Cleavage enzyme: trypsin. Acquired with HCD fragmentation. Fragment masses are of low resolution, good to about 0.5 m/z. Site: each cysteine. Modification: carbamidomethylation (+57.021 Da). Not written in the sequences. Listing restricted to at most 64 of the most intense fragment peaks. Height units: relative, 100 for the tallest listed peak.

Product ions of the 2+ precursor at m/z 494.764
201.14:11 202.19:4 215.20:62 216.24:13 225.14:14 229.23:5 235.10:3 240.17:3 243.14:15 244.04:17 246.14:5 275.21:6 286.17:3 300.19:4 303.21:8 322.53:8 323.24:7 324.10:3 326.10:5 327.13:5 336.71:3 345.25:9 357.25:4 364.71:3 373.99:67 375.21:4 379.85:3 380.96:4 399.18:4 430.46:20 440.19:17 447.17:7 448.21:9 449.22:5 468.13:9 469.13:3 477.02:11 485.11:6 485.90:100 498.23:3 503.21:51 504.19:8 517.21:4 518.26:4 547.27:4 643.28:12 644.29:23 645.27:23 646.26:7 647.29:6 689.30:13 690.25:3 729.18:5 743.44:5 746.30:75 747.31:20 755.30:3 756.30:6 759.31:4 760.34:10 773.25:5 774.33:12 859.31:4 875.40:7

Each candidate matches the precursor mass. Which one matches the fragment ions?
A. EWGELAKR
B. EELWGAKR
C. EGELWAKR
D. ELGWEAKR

D = ELGWEAKR.

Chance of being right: 99%
Peak identities: 303.21 [y2] | 503.21 [y4] | 689.30 [y5] | 345.25 [y5++] | 746.30 [y6] | 859.31 [y7] | 430.46 [y7++] | 243.14 [b2] | 300.19 [b3] | 286.17 [y2-NH3] | 485.11 [y4-H2O] | 225.14 [b2-H2O] | 468.13 [b4-H2O] | 215.20 [a2] | 373.99 [y3 or y6++] | 485.90 [prec-H2O++] | 469.13 [b4-H2O 13C] | 504.19 [y4 13C] | 690.25 [y5 13C] | 747.31 [y6 13C]